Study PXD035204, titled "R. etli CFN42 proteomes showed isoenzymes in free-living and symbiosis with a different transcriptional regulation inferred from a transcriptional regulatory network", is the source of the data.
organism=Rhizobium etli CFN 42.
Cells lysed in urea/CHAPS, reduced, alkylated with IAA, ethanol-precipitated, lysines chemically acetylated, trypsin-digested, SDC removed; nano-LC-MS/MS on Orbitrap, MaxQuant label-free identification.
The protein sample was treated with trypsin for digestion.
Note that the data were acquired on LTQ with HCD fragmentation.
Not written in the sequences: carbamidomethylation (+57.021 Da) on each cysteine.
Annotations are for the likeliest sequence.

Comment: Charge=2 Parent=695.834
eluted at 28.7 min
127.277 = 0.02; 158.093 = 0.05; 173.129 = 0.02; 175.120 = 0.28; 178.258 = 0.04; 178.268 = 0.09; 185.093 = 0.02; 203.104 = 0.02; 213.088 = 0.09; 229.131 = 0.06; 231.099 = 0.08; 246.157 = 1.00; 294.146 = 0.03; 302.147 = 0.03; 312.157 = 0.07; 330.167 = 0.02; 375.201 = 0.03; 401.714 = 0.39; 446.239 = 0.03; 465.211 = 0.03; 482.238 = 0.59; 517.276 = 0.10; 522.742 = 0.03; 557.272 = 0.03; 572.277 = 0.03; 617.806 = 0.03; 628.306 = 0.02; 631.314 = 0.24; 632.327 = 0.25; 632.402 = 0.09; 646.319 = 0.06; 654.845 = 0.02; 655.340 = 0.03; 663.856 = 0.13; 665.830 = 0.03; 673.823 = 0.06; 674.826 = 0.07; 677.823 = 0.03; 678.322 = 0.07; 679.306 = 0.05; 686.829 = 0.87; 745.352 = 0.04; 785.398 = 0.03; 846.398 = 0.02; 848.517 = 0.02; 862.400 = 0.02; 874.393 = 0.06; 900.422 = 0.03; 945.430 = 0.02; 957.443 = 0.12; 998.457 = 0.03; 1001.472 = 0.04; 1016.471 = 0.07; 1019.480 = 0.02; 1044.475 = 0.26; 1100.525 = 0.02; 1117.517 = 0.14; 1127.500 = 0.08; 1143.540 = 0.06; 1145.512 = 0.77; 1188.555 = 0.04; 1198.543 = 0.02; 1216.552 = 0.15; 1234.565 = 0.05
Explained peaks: y1-NH3 158.093, y1 175.120, a2 203.104, b2-H2O 213.088, y2-NH3 229.131, b2 231.099, y2 246.157, b3-H2O 312.157, b3 330.167, y3 375.201, y7^2 401.714, y4 446.239, y5 517.276, y10-NH3^2 522.742, y11-NH3^2 572.277, y6-H2O 628.306, y12^2 631.314, y6 646.319, prec-H2O^2 686.829, b7 745.352, y7-NH3 785.398, a8 846.398, b8 874.393, y8-NH3 900.422, b9 945.430, y9-NH3 957.443, b10-H2O 998.457, b10 1016.471, y10-NH3 1044.475, a11 1117.517, b11-H2O 1127.500, y11-NH3 1143.540, b11 1145.512, a12 1188.555, b12-H2O 1198.543, b12 1216.552
Interpretation: ETVSGDREAAEAR [99%]
PTMs: none; Calculated mass: 1389.6484 Da; Explained intensity: 74%; Bond coverage: 10 of 12; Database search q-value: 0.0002; Protein: Protein HflC (hflC, Q2K6H1); Protein positions: 106-118; Protein's organism: Rhizobium etli; Observed mass: 1389.653 Da